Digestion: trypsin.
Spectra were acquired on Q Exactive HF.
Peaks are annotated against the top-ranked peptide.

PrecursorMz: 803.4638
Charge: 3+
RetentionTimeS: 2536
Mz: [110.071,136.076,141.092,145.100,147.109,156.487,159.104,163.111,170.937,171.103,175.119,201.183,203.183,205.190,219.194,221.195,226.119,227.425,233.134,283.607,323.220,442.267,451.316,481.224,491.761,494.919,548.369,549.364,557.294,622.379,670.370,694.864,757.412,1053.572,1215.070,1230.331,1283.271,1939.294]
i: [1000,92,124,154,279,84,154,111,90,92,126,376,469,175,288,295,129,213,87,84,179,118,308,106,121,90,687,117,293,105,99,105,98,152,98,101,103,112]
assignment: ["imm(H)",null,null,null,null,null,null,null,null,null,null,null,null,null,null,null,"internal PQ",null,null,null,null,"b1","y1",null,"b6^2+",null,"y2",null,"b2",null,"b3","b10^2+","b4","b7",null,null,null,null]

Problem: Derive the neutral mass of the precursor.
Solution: It is 2407.370 Da, since (m/z − 1.00728) × 3 gives that value.

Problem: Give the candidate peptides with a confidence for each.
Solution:
1. [+304.2054]-HDISPQAPTHFLVIPK[+304.2054] [very strong]

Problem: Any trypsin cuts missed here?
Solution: Missed cleavages: none.

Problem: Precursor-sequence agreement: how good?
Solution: The theoretical value, m/z 803.4685, yields a relative error of -5.9 ppm.

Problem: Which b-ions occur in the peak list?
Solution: b1, b2, b3, b4, b6, b7 and b10.